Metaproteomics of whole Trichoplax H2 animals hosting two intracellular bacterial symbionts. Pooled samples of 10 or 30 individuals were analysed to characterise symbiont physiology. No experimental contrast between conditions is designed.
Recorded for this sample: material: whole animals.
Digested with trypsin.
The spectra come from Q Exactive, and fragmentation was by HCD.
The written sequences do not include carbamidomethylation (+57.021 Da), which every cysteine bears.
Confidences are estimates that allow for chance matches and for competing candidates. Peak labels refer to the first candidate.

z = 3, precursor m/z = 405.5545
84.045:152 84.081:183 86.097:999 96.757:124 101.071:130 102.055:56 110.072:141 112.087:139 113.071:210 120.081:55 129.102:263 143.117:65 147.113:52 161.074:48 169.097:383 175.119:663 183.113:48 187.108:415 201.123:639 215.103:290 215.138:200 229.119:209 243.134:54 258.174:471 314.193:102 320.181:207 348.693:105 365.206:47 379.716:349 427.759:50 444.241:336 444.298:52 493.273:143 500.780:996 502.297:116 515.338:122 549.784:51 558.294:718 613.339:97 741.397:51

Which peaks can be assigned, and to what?
175.119 y1
515.338 y4
258.174 y4 2+
379.716 y6 2+
444.241 y7 2+
500.780 y8 2+
558.294 y9 2+
215.103 b2
314.193 y2-NH3
613.339 y5-NH3
741.397 y6-NH3
549.784 y9-NH3 2+
187.108 a2
201.123 int. DL-CO
215.138 int. LE-CO
229.119 int. DL
243.134 int. LE
84.045 immonium E-H2O
86.097 immonium L/I
101.071 immonium Q
102.055 immonium E
112.087 immonium R-NH3

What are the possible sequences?
VDLEQDAIRR - 99%

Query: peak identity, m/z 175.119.
That's y1 at m/z 175.119, in other words the last residue (R), charge 1+.

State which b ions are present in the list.
b2.